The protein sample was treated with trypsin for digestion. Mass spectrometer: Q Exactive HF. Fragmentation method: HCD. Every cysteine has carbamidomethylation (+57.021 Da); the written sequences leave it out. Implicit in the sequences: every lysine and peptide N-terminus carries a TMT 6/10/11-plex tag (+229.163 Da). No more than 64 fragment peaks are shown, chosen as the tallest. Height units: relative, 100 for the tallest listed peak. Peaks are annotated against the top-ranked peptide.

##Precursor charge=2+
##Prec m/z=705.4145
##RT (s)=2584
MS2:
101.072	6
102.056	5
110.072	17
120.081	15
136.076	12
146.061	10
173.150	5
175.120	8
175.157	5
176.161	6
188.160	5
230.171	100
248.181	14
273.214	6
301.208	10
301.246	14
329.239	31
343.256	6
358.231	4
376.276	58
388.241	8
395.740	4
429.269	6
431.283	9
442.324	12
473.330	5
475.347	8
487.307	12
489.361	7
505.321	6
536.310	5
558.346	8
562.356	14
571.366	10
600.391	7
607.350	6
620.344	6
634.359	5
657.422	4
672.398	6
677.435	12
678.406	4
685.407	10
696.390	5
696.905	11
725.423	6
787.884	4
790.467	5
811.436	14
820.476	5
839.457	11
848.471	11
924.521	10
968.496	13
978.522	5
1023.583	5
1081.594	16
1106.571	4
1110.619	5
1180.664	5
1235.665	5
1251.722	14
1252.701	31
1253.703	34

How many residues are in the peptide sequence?
A total of 7 residues.

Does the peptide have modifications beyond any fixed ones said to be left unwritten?
No, none to report.

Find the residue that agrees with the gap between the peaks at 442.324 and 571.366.
That is a gap of 129.042, so it matches glutamate (E) (residue mass 129.043).

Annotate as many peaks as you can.
| m/z | ion |
|---|---|
| 376.276 | y1 +K |
| 562.356 | y2 +W |
| 725.423 | y3 +Y |
| 839.457 | y4 +N |
| 968.496 | y5 +E |
| 1081.594 | y6 +I |
| 329.239 | b1 +V |
| 442.324 | b2 +I |
| 571.366 | b3 +E |
| 685.407 | b4 +N |
| 848.471 | b5 +Y |
| 301.246 | a1 |
| 820.476 | a5 |
| 696.905 | precursor-NH3++ |
| 102.056 | imm(E) |
| 136.076 | imm(Y) |
| 230.171 | tag ion |

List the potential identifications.
VIENYWK (99%)

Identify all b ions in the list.
b1, b2, b3, b4 and b5.